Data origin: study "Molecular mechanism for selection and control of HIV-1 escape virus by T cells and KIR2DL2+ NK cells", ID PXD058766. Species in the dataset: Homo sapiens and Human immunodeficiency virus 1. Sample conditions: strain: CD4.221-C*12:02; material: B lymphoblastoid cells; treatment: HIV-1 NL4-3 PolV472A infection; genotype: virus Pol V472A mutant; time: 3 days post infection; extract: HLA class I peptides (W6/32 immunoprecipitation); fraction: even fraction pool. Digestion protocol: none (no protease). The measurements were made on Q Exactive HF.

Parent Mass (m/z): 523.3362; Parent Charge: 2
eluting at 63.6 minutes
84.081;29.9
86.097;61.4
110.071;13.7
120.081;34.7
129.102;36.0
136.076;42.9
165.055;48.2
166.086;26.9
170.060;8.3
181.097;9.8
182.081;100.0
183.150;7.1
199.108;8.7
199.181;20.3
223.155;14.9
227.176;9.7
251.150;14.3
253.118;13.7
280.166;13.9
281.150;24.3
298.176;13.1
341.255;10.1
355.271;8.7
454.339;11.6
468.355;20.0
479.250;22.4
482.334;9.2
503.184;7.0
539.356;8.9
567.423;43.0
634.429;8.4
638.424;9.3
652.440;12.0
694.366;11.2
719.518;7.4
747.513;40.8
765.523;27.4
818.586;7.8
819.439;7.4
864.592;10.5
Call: ILKIVPTVY
Posterior probability: 0.99
Chemical formula: C52H88N10O12; Explained intensity: 63%; Backbone bonds with an ion: 6 of 8; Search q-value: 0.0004; Taxon: Homo sapiens; Observed mass: 1044.658 Da
Fragment ions:
| m/z | ion |
|---|---|
| 84.081 | K-NH3 immonium |
| 86.097 | L/I immonium |
| 136.076 | Y immonium |
| 181.097 | int. PT-H2O |
| 182.081 | y_1 |
| 199.108 | int. PT |
| 199.181 | a_2 |
| 227.176 | b_2 |
| 280.166 | int. VPT-H2O |
| 281.150 | y_2 |
| 298.176 | int. VPT |
| 341.255 | int. KIV |
| 355.271 | b_3 |
| 454.339 | int. LKIV |
| 468.355 | b_4 |
| 479.250 | y_4 |
| 567.423 | b_5 |
| 747.513 | b_7-H2O |
| 765.523 | b_7 |
| 864.592 | b_8 |